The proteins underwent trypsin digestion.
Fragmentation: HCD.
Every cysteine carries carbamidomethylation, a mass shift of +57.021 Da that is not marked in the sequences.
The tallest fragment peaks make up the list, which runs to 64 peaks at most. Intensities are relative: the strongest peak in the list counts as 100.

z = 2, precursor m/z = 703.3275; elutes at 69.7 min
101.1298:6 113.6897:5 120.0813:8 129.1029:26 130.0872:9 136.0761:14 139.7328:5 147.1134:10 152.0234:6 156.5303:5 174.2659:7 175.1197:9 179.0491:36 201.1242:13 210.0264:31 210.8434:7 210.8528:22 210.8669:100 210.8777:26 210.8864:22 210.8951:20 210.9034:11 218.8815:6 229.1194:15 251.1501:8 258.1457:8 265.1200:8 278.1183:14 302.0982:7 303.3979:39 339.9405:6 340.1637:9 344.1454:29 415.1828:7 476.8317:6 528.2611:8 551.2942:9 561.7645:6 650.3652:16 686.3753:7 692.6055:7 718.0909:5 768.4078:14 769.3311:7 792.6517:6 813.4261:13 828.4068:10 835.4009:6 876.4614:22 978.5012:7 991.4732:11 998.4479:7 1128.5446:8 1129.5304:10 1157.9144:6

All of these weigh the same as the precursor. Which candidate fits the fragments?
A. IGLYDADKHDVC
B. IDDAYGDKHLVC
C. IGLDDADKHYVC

B

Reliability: confident, 99%
Assignments: Y immonium 136.0761 | y1 179.0491 | a2 201.1242 | b2 229.1194 | y2 278.1183 | int. DDA 302.0982 | b3 344.1454 | b4 415.1828 | y4 528.2611 | y7 828.4068 | y8 991.4732 | b10 1128.5446